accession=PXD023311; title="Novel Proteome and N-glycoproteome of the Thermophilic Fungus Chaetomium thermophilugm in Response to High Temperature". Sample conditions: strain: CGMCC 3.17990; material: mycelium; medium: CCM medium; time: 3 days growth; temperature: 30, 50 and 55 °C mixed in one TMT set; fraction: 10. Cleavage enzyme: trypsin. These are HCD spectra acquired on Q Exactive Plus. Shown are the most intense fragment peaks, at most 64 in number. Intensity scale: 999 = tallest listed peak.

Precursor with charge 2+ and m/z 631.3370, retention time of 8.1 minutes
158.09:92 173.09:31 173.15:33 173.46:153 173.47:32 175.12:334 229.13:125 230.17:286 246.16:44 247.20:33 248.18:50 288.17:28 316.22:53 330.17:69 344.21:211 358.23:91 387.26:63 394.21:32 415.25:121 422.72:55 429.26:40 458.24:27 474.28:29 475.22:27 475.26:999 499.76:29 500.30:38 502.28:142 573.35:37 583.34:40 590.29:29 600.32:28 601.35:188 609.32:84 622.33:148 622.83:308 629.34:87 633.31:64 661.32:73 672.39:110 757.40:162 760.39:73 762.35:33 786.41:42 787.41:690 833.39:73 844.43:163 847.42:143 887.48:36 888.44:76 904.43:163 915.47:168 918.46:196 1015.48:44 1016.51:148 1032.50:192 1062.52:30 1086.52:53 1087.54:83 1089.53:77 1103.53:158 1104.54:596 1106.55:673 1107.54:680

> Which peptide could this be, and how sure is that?
[TMT6plex]-NASVADGATAR
ID confidence: 0.99

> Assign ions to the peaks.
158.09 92 y(1)-NH3
173.09 31 AT internal
173.15 33 ?
173.46 153 ?
173.47 32 ?
175.12 334 y(1)
229.13 125 y(2)-NH3
230.17 286 intact tag
246.16 44 y(2)
247.20 33 ?
248.18 50 ?
288.17 28 ?
316.22 53 a(1)
330.17 69 y(3)-NH3
344.21 211 b(1)
358.23 91 ?
387.26 63 a(2)
394.21 32 ?
415.25 121 b(2)
422.72 55 ?
429.26 40 ?
458.24 27 y(5)-NH3
474.28 29 a(3)
475.22 27 ?
475.26 999 y(5)
499.76 29 ?
500.30 38 ?
502.28 142 b(3)
573.35 37 a(4)
583.34 40 b(4)-H2O
590.29 29 y(6)
600.32 28 ?
601.35 188 b(4)
609.32 84 ?
622.33 148 prec-H2O++
622.83 308 prec-NH3++
629.34 87 ?
633.31 64 ?
661.32 73 y(7)
672.39 110 b(5)
757.40 162 ?
760.39 73 y(8)
762.35 33 ?
786.41 42 ?
787.41 690 b(6)
833.39 73 ?
844.43 163 b(7)
847.42 143 y(9)
887.48 36 a(8)
888.44 76 ?
904.43 163 ?
915.47 168 b(8)
918.46 196 y(10)
1015.48 44 ?
1016.51 148 b(9)
1032.50 192 ?
1062.52 30 ?
1086.52 53 ?
1087.54 83 ?
1089.53 77 ?
1103.53 158 ?
1104.54 596 ?
1106.55 673 ?
1107.54 680 ?
Further peaks fit a co-eluting peptide: [TMT6plex]-QAAEQMQAR [z=2] - b(2) 429.26, b(3) 500.30, b(4) 629.34, y(5) 633.31, b(5) 757.40, y(6) 762.35, y(7) 833.39, b(6) 888.44, y(8) 904.43, b(8) 1087.54